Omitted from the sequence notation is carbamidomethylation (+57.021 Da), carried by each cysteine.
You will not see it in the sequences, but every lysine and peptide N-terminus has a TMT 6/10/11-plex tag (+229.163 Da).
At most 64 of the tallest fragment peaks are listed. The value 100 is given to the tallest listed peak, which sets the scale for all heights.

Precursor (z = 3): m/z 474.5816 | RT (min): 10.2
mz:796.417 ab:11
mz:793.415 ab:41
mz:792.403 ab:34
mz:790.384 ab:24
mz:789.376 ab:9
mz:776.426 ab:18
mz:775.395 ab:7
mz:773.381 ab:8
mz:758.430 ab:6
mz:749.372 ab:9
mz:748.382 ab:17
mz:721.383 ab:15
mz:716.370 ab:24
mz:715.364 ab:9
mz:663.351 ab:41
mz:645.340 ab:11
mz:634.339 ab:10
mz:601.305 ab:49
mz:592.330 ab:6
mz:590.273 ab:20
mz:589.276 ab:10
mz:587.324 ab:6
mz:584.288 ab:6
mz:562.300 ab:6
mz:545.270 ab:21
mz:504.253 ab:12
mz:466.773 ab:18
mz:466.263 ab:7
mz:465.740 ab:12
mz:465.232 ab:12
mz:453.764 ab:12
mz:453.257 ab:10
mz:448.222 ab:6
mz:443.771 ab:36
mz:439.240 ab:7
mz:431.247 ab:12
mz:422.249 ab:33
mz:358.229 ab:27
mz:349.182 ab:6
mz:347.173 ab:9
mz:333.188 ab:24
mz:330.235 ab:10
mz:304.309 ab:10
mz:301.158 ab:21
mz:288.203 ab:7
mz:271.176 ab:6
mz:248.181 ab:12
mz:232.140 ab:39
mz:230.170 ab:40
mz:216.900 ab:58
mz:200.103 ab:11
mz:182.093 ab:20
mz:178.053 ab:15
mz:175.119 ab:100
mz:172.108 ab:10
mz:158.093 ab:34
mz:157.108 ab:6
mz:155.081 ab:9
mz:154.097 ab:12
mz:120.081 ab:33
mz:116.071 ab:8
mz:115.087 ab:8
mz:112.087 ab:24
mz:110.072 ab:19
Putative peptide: YAQERPDTGR
Chance of being right: 0.99
Mods: only the fixed ones
Chemical formula: C57[13C]4H97N18[15N]O20
Calculated monoisotopic mass: 1420.7262 Da
Precursor error: -2.3 ppm
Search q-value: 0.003
Measured neutral mass: 1420.723 Da
Residues whose order the peaks leave open: Y1-Q3, E4-R5, P6-D7
Labelled peaks: imm. R-NH3 = 112.087 | y1-H2O = 157.108 | y1-NH3 = 158.093 | y1 = 175.119 | intact tag = 230.170 | y2 = 232.140 | y3 = 333.188 | b5 2+ = 439.240 | y5 = 545.270 | b3 = 592.330

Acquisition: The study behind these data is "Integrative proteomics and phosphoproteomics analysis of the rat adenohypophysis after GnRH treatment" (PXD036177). Taxon: Rattus norvegicus. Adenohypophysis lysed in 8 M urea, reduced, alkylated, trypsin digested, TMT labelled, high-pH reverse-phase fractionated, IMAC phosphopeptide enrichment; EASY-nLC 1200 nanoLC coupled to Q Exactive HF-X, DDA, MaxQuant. Sample details: material: adenohypophysis; multiplexed conditions: negative control and GnRH (gonadorelin) treated. Protease used: trypsin. Fragmentation: HCD.